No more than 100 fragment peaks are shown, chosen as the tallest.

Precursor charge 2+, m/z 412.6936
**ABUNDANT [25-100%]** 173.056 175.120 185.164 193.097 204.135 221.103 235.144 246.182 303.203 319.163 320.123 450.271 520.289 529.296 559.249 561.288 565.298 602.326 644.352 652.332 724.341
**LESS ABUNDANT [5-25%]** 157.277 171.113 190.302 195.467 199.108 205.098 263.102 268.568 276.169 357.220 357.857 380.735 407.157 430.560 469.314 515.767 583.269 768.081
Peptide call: DGSDFGVK [99%]
Mods: none
Intensity explained: 34%
Bonds covered: 5 of 7
Protein: Mannose-1-phosphate guanyltransferase (mpg, O66933)
Position in protein: 66-73
Taxon: Aquifex aeolicus
Neutral mass: 823.373 Da
Order not shown by the fragments: D1-G2, V7-K8
Peak labels: 173.06 is b2+, 246.18 is y2+, 303.20 is y3+, 320.12 is int. DFG, 407.16 is int. GSDF, 450.27 is y4+, 565.30 is y5+, 652.33 is y6+

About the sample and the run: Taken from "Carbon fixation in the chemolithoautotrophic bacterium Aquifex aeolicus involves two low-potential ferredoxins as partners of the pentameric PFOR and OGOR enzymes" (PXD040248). Taxon: Aquifex aeolicus. Cells lysed, total soluble and membrane proteins solubilised in 5% SDS, trypsin digested on S-Trap micro columns; nano-LC C18 (EASY-spray) on Q Exactive Plus, top-10 data-dependent acquisition, Proteome Discoverer/Sequest search. Sample conditions: strain: VF5; material: cells; medium: SME mineral medium with H2/CO2 and thiosulfate; time: late exponential phase; extract: soluble fraction. enzyme=trypsin. Fragmentation mode: HCD.